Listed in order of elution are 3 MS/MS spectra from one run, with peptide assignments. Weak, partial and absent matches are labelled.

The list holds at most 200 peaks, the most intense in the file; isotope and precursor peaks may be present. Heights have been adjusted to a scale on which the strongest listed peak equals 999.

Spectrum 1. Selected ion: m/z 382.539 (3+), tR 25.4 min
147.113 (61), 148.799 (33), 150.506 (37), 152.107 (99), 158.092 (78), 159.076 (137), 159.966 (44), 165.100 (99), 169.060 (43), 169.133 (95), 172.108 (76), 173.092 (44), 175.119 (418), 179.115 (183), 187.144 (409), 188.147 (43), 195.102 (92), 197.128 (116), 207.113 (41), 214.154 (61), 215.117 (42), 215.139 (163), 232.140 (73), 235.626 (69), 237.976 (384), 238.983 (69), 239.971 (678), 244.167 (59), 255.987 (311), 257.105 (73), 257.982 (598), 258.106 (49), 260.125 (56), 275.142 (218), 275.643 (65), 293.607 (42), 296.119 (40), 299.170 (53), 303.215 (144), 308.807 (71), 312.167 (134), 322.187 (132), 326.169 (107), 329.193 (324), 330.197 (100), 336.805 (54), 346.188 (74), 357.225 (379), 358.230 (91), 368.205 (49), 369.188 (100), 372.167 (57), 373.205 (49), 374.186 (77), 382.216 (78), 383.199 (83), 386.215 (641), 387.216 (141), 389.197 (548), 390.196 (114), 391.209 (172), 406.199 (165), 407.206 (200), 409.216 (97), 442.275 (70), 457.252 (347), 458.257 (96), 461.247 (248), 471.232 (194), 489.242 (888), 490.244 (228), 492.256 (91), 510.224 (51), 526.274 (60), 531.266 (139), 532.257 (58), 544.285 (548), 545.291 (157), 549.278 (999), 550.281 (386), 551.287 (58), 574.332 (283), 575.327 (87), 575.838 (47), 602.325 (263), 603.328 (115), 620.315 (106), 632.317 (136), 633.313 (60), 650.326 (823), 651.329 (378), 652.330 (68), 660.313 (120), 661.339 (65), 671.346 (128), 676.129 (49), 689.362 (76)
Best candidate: (cam)-RTSSISAGPGR 60%
Interpreted peaks:
m/z 158.092: b2++
m/z 165.100: y3++
m/z 175.119: y1
m/z 215.117: y2-NH3
m/z 232.140: y2
m/z 312.167: y3-NH3
m/z 329.193: y3
m/z 330.197: y3 isotope
m/z 368.205: y4-H2O
m/z 369.188: y4-NH3
m/z 386.215: y4
m/z 387.216: y4 isotope
m/z 409.216: b8++
m/z 457.252: y5
m/z 458.257: y5 isotope
m/z 461.247: a4
m/z 471.232: b4-H2O
m/z 489.242: b4
m/z 490.244: b4 isotope
m/z 526.274: y6-H2O
m/z 544.285: y6
m/z 545.291: y6 isotope
m/z 574.332: a5
m/z 602.325: b5
m/z 603.328: b5 isotope
m/z 671.346: b6-H2O
m/z 689.362: b6

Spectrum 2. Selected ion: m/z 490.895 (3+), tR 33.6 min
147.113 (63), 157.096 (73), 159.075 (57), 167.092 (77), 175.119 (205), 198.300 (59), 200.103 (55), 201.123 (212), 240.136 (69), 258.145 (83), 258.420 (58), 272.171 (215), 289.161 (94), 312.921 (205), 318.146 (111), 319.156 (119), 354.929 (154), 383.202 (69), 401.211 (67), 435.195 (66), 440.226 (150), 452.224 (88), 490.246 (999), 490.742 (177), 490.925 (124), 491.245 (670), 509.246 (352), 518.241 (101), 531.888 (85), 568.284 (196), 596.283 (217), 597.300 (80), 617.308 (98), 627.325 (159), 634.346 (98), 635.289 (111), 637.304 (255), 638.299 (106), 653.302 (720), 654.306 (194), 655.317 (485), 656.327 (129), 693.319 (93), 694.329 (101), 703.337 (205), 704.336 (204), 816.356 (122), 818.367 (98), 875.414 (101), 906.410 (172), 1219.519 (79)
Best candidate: (cam)-RPEQSYGSGYGGR 70%
Interpreted peaks:
m/z 175.119: y1
m/z 289.161: y3
m/z 318.146: y7-H2O++
m/z 319.156: b5-H2O++
m/z 435.195: y4-NH3
m/z 440.226: b3
m/z 452.224: y4
m/z 509.246: y5
m/z 568.284: b4
m/z 596.283: y6
m/z 627.325: a5
m/z 635.289: y7-H2O
m/z 637.304: b5-H2O
m/z 638.299: b5-NH3
m/z 653.302: y7
m/z 654.306: y7 isotope
m/z 655.317: b5
m/z 816.356: y8
m/z 818.367: b6
m/z 875.414: b7

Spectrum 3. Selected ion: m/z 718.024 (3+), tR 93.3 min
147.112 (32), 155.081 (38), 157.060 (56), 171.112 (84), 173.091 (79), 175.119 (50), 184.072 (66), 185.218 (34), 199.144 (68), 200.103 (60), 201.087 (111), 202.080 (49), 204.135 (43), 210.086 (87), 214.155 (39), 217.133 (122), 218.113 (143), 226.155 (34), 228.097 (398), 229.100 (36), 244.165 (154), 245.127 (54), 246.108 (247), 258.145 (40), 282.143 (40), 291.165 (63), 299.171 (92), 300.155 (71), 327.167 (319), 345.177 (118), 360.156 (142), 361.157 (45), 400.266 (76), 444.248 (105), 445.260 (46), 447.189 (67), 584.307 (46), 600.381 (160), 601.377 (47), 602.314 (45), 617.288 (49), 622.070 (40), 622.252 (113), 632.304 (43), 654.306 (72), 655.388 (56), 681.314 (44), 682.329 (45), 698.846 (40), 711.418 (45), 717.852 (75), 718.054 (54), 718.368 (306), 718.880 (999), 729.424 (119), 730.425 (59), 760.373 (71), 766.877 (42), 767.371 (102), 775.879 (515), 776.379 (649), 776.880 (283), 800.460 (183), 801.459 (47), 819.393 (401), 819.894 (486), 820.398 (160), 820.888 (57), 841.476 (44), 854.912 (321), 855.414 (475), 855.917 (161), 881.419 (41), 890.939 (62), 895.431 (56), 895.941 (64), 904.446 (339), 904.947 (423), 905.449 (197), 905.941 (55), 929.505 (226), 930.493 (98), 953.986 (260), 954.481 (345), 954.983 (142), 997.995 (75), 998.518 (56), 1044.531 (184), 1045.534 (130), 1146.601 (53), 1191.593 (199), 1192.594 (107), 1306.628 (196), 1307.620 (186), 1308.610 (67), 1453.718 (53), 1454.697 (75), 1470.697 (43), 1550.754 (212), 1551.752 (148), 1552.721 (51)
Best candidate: (cam)-TSVVASPFDFDEAESLRPK 65%
Interpreted peaks:
m/z 147.112: y1
m/z 171.112: int. VA
m/z 173.091: int. EA-CO
m/z 199.144: int. VV
m/z 201.087: int. EA
m/z 217.133: int. PF-CO
m/z 218.113: a2
m/z 226.155: y2-H2O
m/z 228.097: b2-H2O
m/z 229.100: b2-H2O isotope
m/z 244.165: y2
m/z 245.127: int. PF
m/z 246.108: b2
m/z 258.145: int. VAS
m/z 327.167: b3-H2O
m/z 345.177: b3
m/z 360.156: int. PFD
m/z 361.157: int. PFD isotope
m/z 400.266: y3
m/z 444.248: b4
m/z 447.189: int. SPFD
m/z 584.307: b6-H2O
m/z 600.381: y5
m/z 602.314: b6
m/z 622.252: int. PFDFD
m/z 711.418: y6-H2O
m/z 729.424: y6
m/z 730.425: y6 isotope
m/z 766.877: y13-H2O++
m/z 767.371: y13-NH3++
m/z 775.879: y13++
m/z 776.379: y13++ isotope
m/z 776.880: y13++ 2nd isotope
m/z 800.460: y7
m/z 801.459: y7 isotope
m/z 819.393: y14++
m/z 819.894: y14++ isotope
m/z 820.398: y14++ 2nd isotope
m/z 854.912: y15++
m/z 855.414: y15++ isotope
m/z 855.917: y15++ 2nd isotope
m/z 904.446: y16++
m/z 904.947: y16++ isotope
m/z 905.449: y16++ 2nd isotope
m/z 929.505: y8
m/z 953.986: y17++
m/z 954.481: y17++ isotope
m/z 954.983: y17++ 2nd isotope
m/z 1044.531: y9
m/z 1045.534: y9 isotope
m/z 1191.593: y10
m/z 1192.594: y10 isotope
m/z 1306.628: y11
m/z 1550.754: y13
m/z 1551.752: y13 isotope

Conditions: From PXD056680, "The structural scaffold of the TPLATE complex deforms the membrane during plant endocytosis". Sampled organism(s): Arabidopsis thaliana. The study determines the structure and flexibility of the plant TPLATE endocytic complex by integrative structural approaches including crosslinking mass spectrometry. Digestion protease: trypsin.